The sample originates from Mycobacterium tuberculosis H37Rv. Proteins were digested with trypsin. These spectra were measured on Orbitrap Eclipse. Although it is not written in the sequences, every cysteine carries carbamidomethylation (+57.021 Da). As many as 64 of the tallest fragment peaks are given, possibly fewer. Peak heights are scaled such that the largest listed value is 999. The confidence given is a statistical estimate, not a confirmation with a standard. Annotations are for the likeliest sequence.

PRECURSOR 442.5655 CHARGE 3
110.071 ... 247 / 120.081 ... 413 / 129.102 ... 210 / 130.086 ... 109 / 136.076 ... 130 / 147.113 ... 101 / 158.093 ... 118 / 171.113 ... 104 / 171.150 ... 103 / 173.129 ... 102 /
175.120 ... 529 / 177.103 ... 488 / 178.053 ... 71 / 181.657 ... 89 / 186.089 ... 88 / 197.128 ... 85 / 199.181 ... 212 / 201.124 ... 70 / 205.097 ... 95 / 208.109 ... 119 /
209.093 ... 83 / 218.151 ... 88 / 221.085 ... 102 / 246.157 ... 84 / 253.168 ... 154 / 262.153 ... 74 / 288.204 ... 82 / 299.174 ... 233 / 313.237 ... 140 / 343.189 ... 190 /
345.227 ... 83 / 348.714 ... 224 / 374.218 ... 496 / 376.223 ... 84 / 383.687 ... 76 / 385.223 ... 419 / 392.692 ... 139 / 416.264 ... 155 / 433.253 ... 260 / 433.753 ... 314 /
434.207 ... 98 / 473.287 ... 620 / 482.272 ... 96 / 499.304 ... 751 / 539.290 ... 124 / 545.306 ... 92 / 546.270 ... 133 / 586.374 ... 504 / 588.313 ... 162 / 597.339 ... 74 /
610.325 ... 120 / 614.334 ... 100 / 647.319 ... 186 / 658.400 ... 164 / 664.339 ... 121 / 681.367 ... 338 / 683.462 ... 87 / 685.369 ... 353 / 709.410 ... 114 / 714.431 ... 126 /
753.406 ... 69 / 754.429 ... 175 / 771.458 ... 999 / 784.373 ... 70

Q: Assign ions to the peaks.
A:
H immonium: 110.071
y1-NH3: 158.093
y1: 175.120
a2: 199.181
y2: 246.157
y3: 374.218
y7-H2O++: 383.687
y7++: 392.692
y8-H2O++: 434.207
y5: 546.270
y6: 647.319
y7: 784.373

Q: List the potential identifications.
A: LLVDTHTGDQAR
Estimated confidence: 99%

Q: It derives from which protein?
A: Possible lipoprotein LprO (lprO, O07423), residues 105 to 116.